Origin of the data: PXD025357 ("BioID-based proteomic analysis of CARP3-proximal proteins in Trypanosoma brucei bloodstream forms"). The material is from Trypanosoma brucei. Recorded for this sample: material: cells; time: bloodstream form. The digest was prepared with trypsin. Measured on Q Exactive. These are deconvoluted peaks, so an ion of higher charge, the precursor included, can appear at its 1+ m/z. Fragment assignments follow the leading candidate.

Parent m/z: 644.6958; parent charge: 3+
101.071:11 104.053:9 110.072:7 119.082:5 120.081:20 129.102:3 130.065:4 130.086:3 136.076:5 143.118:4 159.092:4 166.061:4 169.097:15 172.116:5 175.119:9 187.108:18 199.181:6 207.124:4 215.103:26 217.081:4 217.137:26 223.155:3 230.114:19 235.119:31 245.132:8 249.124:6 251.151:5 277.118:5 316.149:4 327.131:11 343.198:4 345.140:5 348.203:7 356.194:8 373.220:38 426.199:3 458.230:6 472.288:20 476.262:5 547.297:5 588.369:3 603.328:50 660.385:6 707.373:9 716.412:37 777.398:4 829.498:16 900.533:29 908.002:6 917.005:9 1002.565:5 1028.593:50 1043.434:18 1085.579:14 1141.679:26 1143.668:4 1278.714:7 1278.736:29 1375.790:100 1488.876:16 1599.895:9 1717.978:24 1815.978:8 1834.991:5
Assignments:
175.119  y1 +R
373.220  y3 +PT
472.288  y4 +V
603.328  y5 +M
716.412  y6 +L
829.498  y7 +L
900.533  y8 +A
1028.593  y9 +Q
1141.679  y10 +I
1278.736  y11 +H
1375.790  y12 +P
1488.876  y13 +L
1717.978  y15 +TQ
917.005  y16^2 +D
215.103  b2 +VD
316.149  b3 +T
356.194  y3-NH3
1599.895  y14-NH3
1815.978  y16-NH3
908.002  y16-H2O^2
426.199  b4-H2O
1085.579  b10-H2O
187.108  a2
207.124  internal PH-CO
217.081  internal DT
217.137  internal LM-CO
223.155  internal HI-CO
230.114  internal TQ
235.119  internal PH
245.132  internal LM
251.151  internal HI
327.131  internal DTQ-H2O
343.198  internal TQL
345.140  internal DTQ
348.203  internal LPH
476.262  internal QLPH
547.297  internal PHIQA
660.385  internal PHIQAL
101.071  Q immonium
104.053  M immonium
110.072  H immonium
Putative peptide: VDTQLPHIQALLMVPTR
ID confidence: very strong, 99%
Close rivals: none found
Mods: none
Precursor error: -0.4 ppm
Share of listed intensity explained: 83%
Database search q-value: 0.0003
From protein: Probable eukaryotic initiation factor 4A (Tb10.70.3290, Q38BK1)
Location: 93-109
Species: Trypanosoma brucei
Precursor neutral mass: 1931.066 Da
Order not fixed by the main ion series: P15-T16